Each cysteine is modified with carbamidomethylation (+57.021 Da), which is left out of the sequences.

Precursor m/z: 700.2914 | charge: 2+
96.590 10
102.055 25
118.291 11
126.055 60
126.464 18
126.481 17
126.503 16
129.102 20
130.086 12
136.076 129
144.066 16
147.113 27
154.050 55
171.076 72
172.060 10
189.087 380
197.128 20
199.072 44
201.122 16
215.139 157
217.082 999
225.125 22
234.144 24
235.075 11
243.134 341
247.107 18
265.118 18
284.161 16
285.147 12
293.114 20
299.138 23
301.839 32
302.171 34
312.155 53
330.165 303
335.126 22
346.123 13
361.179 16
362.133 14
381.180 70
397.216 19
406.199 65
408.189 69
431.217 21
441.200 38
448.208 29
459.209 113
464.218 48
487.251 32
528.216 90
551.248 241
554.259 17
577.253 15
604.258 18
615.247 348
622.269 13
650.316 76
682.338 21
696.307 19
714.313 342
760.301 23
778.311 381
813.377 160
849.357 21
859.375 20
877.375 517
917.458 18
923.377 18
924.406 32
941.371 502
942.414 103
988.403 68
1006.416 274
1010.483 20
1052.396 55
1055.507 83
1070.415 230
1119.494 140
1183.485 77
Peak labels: E immonium at 102.055; y1-H2O at 129.102; y1-NH3 at 130.086; Y immonium at 136.076; y1 at 147.113; a2 at 189.087; b2-H2O at 199.072; int EL-CO at 215.139; b2 at 217.082; int EL-H2O at 225.125; y2 at 234.144; int SM(ox) at 235.075; int EL at 243.134; int EY-CO at 265.118; int EY at 293.114; a3 at 302.171; b3-H2O at 312.155; b3 at 330.165; y3 at 381.180; int LEY at 406.199; b4-H2O at 441.200; b4 at 459.209; y4-CH4SO at 464.218; y4 at 528.216; y5-CH4SO at 551.248; b5-H2O at 604.258; y5 at 615.247; b5 at 622.269; y6-CH4SO at 714.313; y6-H2O at 760.301; y6 at 778.311; y7-CH4SO at 877.375; y7 at 941.371; y8-CH4SO at 1006.416; y8-H2O at 1052.396; y8 at 1070.415; y9-CH4SO at 1119.494
Proposed sequence: SELEYYSM(ox)M(ox)SK
Chance of being right: 99%
Monoisotopic mass: 1398.5683 Da | Explained intensity: 81% | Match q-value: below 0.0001 | Organism: Sordaria macrospora

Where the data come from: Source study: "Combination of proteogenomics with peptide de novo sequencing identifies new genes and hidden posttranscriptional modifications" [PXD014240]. Source species: Sordaria macrospora. The digesting enzyme was trypsin.